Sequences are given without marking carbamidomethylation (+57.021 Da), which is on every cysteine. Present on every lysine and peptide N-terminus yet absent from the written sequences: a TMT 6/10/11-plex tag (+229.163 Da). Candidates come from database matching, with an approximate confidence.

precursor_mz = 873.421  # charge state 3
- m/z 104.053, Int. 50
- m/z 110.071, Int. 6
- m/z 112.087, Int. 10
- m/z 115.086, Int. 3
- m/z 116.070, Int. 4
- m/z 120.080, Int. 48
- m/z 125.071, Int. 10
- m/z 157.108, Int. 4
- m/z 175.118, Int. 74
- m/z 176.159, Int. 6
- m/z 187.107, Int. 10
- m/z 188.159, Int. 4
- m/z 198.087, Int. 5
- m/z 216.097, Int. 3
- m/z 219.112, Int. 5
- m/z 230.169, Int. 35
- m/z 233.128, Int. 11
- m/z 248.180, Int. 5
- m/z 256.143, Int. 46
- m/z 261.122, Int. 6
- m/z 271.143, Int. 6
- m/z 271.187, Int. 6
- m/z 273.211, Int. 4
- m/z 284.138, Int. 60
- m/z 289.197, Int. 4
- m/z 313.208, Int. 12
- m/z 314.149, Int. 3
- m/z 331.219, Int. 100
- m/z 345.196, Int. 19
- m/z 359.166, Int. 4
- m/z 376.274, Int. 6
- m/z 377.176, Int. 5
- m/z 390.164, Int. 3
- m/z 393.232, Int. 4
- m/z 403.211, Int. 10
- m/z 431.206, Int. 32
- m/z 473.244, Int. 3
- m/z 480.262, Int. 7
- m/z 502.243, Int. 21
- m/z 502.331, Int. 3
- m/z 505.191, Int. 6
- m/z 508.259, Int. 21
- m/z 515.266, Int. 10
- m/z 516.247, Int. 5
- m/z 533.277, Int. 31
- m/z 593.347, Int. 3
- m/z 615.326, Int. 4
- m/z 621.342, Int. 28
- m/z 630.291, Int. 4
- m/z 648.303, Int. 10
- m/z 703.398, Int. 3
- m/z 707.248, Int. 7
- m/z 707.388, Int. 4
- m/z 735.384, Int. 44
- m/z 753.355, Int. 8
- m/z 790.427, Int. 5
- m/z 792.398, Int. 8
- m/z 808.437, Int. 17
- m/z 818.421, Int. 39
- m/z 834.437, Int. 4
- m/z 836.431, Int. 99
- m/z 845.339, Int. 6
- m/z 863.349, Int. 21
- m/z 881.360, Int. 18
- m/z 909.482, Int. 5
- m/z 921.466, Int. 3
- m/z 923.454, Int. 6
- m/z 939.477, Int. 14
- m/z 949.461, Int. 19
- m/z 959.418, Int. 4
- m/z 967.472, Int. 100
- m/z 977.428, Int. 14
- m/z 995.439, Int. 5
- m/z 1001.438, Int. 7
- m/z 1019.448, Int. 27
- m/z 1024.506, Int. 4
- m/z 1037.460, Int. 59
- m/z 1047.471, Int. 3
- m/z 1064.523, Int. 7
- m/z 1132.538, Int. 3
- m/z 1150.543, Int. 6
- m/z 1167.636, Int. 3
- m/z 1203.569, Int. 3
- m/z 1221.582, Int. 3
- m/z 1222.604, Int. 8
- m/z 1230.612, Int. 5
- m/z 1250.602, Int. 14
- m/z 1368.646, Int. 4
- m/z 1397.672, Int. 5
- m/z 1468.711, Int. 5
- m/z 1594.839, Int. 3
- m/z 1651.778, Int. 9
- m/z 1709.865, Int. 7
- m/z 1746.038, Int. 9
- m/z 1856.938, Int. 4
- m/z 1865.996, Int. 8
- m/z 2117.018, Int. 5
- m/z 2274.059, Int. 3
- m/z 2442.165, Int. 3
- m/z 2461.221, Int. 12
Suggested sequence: DYLNTMPWFAIPYEDSDRR - 99%
Chemical formula: C116[13C]4H173N28[15N]O35S; Share of listed intensity explained: 80%; Bonds covered: 15 of 18; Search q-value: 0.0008
Peak annotations:
| m/z | ion |
|---|---|
| 331.219 | y2 |
| 967.472 | b6 |
| 836.431 | b5 |
| 175.118 | y1 |
| 284.138 | PW internal |
| 1037.460 | y8 |
| 104.053 | immonium M |
| 120.080 | immonium F |
| 256.143 | PW-CO internal |
| 735.384 | b4 |
| 818.421 | b5-H2O |
| 230.169 | whole tag |
| 431.206 | PWF internal |
| 533.277 | y4 |
| 621.342 | b3 |
| 1019.448 | y8-H2O |
| 502.243 | PWFA internal |
| 508.259 | b2 |
| 949.461 | b6-H2O |
| 345.196 | b1 |
| 808.437 | a5 |
| 939.477 | a6 |
| 1250.602 | b8 |
| 313.208 | y2-H2O |
| 233.128 | PY-CO internal |
| 112.087 | immonium R-NH3 |
| 648.303 | y5 |
| 515.266 | y4-H2O |
| 1651.778 | y13 |
| 1222.604 | a8 |
| 1064.523 | b7 |
| 707.248 | PYEDSD internal |
| 480.262 | a2 |
| 1150.543 | y9 |
| 261.122 | PY internal |
| 505.191 | PYED internal |
| 198.087 | NT-H2O internal |
| 1468.711 | b10 |
| 1397.672 | b9 |
| 516.247 | y4-NH3 |
| 219.112 | FA internal |
| 1368.646 | y11 |
| 359.166 | SDR internal |
| 615.326 | PWFAI internal |
| 157.108 | y1-H2O |
| 707.388 | a4 |
| 630.291 | y5-H2O |
| 390.164 | PYE internal |
| 1203.569 | y10-H2O |
| 593.347 | a3 |
| 2274.059 | y18 |
| 1221.582 | y10 |
| 216.097 | NT internal |
| 1132.538 | y9-H2O |

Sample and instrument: The sample material stems from Nematostella vectensis. Sample details: material: decellularized mesoglea (extracellular matrix). The peptides come from proteins digested with trypsin. Run on Q Exactive.